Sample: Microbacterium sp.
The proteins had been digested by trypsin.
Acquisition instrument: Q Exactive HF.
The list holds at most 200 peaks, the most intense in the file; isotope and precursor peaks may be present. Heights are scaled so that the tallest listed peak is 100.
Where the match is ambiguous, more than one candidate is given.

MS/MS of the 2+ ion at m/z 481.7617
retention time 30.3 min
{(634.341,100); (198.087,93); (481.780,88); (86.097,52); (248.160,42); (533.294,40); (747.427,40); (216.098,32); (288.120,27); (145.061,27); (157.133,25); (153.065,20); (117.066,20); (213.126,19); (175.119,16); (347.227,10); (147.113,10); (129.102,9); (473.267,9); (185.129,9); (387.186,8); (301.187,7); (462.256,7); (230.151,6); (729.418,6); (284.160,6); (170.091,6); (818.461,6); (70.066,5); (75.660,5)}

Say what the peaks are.
y1 +K at 147.113, y2 +T at 248.160, y3 +V at 347.227, y4 +D at 462.256, y5 +A at 533.294, y6 +T at 634.341, y7 +L at 747.427, y8 +A at 818.461, b2 +GS at 145.061, b3 +A at 216.098, y1-18 at 129.102, y2-18 at 230.151, y7-18 at 729.418, b3-18 at 198.087, a2 at 117.066, int(AL-28) at 157.133, int(AL) at 185.129, int(TAD) at 288.120, int(TADV) at 387.186, L/I immonium at 86.097

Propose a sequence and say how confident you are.
GSALTADVTK
ID confidence: 99%

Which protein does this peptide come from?
ABC transporter substrate-binding protein (PWF71_17150, A0AAJ6AN79, Microbacterium maritypicum), residues 245 to 254 (not unique: other genes encoding it, 1).